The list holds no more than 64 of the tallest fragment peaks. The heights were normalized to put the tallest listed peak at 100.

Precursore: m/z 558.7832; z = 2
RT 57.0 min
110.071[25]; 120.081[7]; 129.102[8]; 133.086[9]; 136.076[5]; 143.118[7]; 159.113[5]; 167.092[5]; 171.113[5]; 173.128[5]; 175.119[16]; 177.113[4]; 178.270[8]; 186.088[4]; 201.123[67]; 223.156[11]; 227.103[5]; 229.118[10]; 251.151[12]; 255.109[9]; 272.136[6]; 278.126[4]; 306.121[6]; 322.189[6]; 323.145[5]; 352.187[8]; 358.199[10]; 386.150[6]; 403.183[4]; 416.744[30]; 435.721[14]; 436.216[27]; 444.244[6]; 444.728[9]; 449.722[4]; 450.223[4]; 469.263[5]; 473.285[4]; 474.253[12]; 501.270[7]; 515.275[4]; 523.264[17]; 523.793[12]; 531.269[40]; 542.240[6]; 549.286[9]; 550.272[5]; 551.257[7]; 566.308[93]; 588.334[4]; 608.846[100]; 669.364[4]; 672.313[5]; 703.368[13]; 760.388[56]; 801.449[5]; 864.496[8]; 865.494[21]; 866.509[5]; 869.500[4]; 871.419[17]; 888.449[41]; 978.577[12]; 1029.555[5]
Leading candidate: DIQGHPFFR
Assignment confidence: almost certain, 99%
Mods: none | Chemical formula: C52H73N15O13 | Monoisotopic mass: 1115.5512 Da | Mass error: +0.6 ppm | Intensity explained: 50% | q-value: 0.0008 | Source protein: Protein kinase C iota type (PRKCI, P41743)
Annotation:
566.308 → y4
201.123 → a2
760.388 → y6
888.449 → y7
436.216 → y7-NH3++
110.071 → imm. H
523.264 → a5
871.419 → y7-NH3
175.119 → y1
703.368 → y5
229.118 → b2
549.286 → y4-NH3
444.728 → y7++
352.187 → y5++
551.257 → b5
501.270 → y8++
120.081 → imm. F
322.189 → y2
550.272 → precursor-NH3++
323.145 → int(QGH)
186.088 → int(QG)

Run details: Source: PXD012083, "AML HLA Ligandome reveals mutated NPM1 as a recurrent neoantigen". Biological source: Homo sapiens. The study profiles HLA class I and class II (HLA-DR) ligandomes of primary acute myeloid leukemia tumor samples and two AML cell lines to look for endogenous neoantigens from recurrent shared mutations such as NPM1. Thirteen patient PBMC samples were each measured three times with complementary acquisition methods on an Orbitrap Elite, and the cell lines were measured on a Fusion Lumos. The sample: clinical group: acute myeloid leukemia; extract: HLA-bound peptides (immunoprecipitation). The workflow contained no protease digestion step. Frag. method: HCD.